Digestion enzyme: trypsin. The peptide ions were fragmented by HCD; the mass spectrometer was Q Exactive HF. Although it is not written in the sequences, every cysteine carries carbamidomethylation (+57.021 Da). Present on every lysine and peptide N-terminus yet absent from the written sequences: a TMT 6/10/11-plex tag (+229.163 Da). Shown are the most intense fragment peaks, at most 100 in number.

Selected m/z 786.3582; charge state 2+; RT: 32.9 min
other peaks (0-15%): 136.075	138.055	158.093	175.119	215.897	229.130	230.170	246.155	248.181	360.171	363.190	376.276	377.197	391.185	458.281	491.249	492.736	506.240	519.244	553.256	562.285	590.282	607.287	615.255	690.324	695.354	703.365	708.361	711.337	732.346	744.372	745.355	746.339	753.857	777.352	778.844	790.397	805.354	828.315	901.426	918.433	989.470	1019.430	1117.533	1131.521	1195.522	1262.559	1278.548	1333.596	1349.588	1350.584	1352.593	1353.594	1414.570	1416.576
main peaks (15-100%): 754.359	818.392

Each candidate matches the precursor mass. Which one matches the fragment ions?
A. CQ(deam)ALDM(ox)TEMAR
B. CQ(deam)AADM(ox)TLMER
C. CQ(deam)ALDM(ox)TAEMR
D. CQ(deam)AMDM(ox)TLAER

A: CQ(deam)ALDM(ox)TEMAR.

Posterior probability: 99%
Peaks accounted for:
754.359 → prec-CH4SO++
818.392 → b5+
690.324 → y6-CH4SO+
175.119 → y1+
230.170 → tag ion
590.282 → b3+
703.365 → b4+
790.397 → a5+
377.197 → y3+
1131.521 → b8-CH4SO+
519.244 → b2+
989.470 → y9-CH4SO+
506.240 → y4+
777.352 → prec-H2O++
805.354 → y7-CH4SO+
918.433 → y8-CH4SO+
1333.596 → b10-CH4SO+
901.426 → b6-CH4SO+
1262.559 → b9-CH4SO+
229.130 → y2-NH3+
360.171 → y3-NH3+
158.093 → y1-NH3+
491.249 → a2+
607.287 → y5+
562.285 → a3+
1195.522 → b8+
246.155 → y2+